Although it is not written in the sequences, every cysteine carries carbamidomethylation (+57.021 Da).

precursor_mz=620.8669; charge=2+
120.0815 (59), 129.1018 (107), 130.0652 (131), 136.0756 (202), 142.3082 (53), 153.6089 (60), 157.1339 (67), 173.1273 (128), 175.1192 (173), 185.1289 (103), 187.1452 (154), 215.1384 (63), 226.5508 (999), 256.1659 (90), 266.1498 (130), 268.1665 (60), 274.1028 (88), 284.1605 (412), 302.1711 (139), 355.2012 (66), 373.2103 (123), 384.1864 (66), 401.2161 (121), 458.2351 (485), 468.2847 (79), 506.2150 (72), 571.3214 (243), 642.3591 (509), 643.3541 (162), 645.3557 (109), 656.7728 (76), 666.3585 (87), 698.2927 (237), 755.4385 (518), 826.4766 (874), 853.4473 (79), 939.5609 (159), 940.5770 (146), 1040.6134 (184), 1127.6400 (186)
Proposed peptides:
* ISTIALALGPER - 99%
Mods: none
Theoretical neutral mass: 1239.7187 Da
Error: +0.5 ppm
Matched intensity: 63%
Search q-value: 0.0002
Protein match: ARM repeat-containing protein (FOMPIDRAFT_1021981, S8FSW9)
Protein positions: 35-46
Neutral mass: 1239.719 Da
Stretches of unproven order: P10-E11
Annotated peaks:
157.1339,internal-IA-CO
173.1273,a2
175.1192,y1
185.1289,internal-IA
187.1452,internal-TI-CO
215.1384,internal-TI
256.1659,internal-ALA
268.1665,internal-LGP
284.1605,b3-H2O
302.1711,b3
373.2103,internal-STIA
384.1864,y3-NH3
401.2161,y3
458.2351,y4
468.2847,b5-H2O
571.3214,y5
642.3591,y6
755.4385,y7
826.4766,y8
939.5609,y9
1040.6134,y10
1127.6400,y11

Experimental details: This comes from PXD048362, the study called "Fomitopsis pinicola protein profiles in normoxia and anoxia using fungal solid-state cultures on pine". Sample from Fomitopsis pinicola. The protease used was trypsin. Measurements were performed with Orbitrap Exploris 480 as the instrument.